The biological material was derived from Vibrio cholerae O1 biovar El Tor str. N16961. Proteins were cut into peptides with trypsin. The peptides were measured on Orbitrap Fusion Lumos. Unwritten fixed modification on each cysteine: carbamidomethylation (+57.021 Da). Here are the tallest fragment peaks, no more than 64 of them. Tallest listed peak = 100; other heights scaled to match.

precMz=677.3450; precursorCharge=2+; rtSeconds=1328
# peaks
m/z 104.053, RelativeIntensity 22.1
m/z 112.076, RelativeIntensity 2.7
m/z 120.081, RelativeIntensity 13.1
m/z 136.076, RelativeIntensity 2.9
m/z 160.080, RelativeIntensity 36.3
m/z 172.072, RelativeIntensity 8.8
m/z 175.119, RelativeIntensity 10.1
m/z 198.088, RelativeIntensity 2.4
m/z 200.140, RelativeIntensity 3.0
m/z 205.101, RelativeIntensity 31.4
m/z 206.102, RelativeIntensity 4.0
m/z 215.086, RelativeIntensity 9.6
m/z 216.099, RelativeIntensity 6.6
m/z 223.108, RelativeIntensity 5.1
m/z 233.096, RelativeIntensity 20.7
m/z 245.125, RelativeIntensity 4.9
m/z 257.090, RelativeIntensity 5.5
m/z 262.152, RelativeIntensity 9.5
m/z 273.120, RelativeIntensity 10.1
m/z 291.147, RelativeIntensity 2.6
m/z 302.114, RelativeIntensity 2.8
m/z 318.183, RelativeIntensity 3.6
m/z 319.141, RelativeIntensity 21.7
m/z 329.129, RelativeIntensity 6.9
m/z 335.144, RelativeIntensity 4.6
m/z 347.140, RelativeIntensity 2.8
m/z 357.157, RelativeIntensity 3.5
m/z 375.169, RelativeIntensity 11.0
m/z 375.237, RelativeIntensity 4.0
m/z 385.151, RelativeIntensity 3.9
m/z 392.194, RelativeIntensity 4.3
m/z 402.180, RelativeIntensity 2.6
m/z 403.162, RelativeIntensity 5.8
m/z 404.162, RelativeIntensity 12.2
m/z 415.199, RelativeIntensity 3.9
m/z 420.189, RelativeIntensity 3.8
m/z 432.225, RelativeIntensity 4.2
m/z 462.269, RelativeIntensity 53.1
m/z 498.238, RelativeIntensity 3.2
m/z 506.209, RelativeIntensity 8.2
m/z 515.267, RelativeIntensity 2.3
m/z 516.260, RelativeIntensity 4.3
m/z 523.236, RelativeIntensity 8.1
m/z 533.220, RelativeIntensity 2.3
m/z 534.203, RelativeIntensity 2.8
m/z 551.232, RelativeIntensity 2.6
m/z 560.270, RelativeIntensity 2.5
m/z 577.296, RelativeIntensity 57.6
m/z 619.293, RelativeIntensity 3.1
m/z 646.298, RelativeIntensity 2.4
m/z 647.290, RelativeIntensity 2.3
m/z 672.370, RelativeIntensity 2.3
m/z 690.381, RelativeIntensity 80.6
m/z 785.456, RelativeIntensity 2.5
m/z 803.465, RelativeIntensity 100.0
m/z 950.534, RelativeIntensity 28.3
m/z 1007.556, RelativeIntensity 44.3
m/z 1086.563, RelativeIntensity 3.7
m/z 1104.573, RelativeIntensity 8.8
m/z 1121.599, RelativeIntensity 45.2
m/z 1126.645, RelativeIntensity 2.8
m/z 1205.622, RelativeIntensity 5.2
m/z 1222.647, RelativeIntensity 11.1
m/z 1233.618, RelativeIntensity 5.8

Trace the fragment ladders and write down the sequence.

Neutral precursor mass: 1352.675 Da, from m/z 677.3450 at charge 2+.

y series read C-terminus first; origin at water plus a proton (19.018):
y1 175.119: +156.101 = R
y2 262.152: +87.033 = S
y3 375.237: +113.085 = L/I
y4 462.269: +87.032 = S
y5 577.296: +115.027 = D
y6 690.381: +113.085 = L/I
y7 803.465: +113.084 = L/I
y8 950.534: +147.069 = F
y9 1007.556: +57.022 = G
y10 1121.599: +114.043 = N
y11 1222.647: +101.048 = T
From the final y ion to the whole peptide (MH+): 131.04 = M

The b-ion series, read from the N-terminus, with a start of 1.007 (one proton):
b2 233.096: +232.089 = a gap that could be M + T
b3 347.140: +114.044 = N
b4 404.162: +57.022 = G
b5 551.232: +147.070 = F

The peptide matched here is MTNGFLIDSISR; its mass is calculated as 1352.676 Da. The ladders do not distinguish L from I.

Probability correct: 99%
Explained peaks: 104.053 (imm. M) | 120.081 (imm. F) | 172.072 (int(NG)) | 175.119 (y(1)) | 198.088 (int(TN-H2O)) | 205.101 (a(2)) | 206.102 (a(2) M+1) | 215.086 (b(2)-H2O) | 216.099 (int(TN)) | 233.096 (b(2)) | 245.125 (y(2)-NH3) | 262.152 (y(2)) | 273.120 (int(TNG)) | 318.183 (int(GFL)) | 319.141 (a(3)) | 329.129 (b(3)-H2O) | 347.140 (b(3)) | 375.237 (y(3)) | 404.162 (b(4)) | 420.189 (int(TNGF)) | 432.225 (int(NGFL)) | 462.269 (y(4)) | 523.236 (a(5)) | 533.220 (b(5)-H2O) | 534.203 (b(5)-NH3) | 551.232 (b(5)) | 560.270 (y(5)-NH3) | 577.296 (y(5)) | 646.298 (b(6)-H2O) | 647.290 (b(6)-NH3) | 672.370 (y(6)-H2O) | 690.381 (y(6)) | 785.456 (y(7)-H2O) | 803.465 (y(7)) | 950.534 (y(8)) | 1007.556 (y(9)) | 1104.573 (y(10)-NH3) | 1121.599 (y(10)) | 1205.622 (y(11)-NH3) | 1222.647 (y(11))